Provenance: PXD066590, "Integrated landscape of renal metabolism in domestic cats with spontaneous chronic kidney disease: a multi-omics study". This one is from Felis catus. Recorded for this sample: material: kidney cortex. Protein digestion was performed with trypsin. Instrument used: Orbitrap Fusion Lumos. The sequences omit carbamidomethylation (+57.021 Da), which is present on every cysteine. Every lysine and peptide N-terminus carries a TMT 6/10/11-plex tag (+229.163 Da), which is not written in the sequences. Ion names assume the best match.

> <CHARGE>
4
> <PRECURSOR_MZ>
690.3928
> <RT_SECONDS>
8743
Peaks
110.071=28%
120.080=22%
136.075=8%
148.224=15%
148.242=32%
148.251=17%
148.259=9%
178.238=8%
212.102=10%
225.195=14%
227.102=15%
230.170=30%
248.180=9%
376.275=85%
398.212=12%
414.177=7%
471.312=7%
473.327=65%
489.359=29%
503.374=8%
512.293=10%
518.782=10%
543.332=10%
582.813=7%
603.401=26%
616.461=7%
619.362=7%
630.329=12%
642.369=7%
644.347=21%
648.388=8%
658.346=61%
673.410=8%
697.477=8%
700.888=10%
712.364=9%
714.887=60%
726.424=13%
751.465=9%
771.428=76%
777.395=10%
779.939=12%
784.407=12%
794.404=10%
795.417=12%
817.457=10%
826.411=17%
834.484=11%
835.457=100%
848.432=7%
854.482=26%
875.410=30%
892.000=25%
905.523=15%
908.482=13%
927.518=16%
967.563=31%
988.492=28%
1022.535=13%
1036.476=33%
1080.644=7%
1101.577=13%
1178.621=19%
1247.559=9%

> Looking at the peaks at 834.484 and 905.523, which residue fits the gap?
Delta = 71.039; match: alanine (A) (residue mass 71.037).

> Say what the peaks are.
376.28 [y1 +K], 489.36 [y2 +L], 603.40 [y3 +N], 834.48 [y6 +GSS], 905.52 [y7 +A], 648.39 [b4], 1022.54 [b8], 1178.62 [b10 +VG], 658.35 [b11²⁺ +H], 714.89 [b12²⁺ +L], 771.43 [b13²⁺ +I], 835.46 [b14²⁺ +Q], 892.00 [b15²⁺ +I], 927.52 [b16²⁺ +A], 673.41 [y4-NH3], 817.46 [y6-NH3], 110.07 [imm H], 120.08 [imm F], 230.17 [tag ion]

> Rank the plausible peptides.
VAFTGSTEVGHLIQIAAGSSNLK (confident)

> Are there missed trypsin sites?
None were missed.

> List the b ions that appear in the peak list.
b4, b8, b10, b11, b12, b13, b14, b15 and b16.

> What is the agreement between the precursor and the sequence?
Calculated m/z: 690.3930; error: -0.4 ppm.